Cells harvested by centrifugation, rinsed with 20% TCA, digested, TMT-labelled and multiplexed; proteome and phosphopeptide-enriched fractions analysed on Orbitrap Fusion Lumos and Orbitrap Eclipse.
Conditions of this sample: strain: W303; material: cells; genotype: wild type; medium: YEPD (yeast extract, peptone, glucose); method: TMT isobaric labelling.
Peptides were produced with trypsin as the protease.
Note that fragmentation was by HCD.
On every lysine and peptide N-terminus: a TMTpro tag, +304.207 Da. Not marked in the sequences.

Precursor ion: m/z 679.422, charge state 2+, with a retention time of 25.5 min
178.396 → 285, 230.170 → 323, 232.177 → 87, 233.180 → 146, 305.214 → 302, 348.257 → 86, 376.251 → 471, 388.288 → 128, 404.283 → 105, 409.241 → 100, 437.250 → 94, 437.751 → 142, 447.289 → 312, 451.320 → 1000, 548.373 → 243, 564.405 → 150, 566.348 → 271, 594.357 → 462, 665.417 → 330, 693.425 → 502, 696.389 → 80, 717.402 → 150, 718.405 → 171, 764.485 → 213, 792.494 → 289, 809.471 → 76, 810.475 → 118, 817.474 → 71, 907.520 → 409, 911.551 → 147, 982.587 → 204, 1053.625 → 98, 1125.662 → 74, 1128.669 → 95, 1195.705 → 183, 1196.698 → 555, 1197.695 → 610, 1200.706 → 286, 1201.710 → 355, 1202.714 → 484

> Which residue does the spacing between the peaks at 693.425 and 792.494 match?
The peaks are 99.069 apart, matching valine (V) with residue mass 99.068.

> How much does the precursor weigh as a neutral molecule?
Multiplying (m/z − 1.00728) by 2 gives a neutral mass of 1356.829 Da.

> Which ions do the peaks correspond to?
451.320 (y1 +K); 566.348 (y2 +D); 665.417 (y3 +V); 764.485 (y4 +V); 911.551 (y5 +F); 982.587 (y6 +A); 376.251 (b1 +A); 447.289 (b2 +A); 594.357 (b3 +F); 693.425 (b4 +V); 792.494 (b5 +V); 907.520 (b6 +D); 348.257 (a1); 305.214 (tag ion)

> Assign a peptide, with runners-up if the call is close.
AAFVVDK, probability 0.99